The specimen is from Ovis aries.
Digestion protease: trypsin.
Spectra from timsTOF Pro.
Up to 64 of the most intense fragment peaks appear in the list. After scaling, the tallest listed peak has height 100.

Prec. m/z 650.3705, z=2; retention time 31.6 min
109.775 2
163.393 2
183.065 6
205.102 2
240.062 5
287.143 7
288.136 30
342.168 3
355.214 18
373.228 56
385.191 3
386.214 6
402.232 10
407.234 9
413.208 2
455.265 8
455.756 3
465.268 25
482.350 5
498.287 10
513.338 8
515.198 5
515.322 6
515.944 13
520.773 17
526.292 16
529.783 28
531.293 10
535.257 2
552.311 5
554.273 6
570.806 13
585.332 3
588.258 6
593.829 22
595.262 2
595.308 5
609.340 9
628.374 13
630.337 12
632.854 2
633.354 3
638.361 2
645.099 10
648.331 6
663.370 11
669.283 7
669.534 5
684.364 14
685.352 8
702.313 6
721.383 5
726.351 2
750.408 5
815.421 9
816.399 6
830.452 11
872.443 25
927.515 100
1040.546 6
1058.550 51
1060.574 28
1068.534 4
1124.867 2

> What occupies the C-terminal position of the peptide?
K, lysine.

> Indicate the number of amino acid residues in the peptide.
The peptide has 12 residues.

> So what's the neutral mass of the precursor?
Applying (m/z − 1.00728) × 2 yields 1298.726 Da.

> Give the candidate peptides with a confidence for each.
- LKMPSLDISAPK	confident, 99%

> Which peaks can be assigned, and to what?
927.515 (y9), 373.228 (b3), 1058.550 (y10), 529.783 (y10++), 593.829 (y11++), 355.214 (b3-H2O), 520.773 (y10-H2O++), 630.337 (y6), 830.452 (y8), 402.232 (y4), 498.287 (y5-NH3), 515.322 (y5), 1040.546 (y10-H2O), 455.756 (y9-NH3++)

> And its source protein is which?
PDZ domain-containing protein (JEQ12_011133, A0A835ZU67), residues 4939 to 4950 (not unique: other genes encoding it, 1).

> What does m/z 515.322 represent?
The identity of the m/z 515.322 peak is y5: the last 5 residues (ISAPK), charge 1+.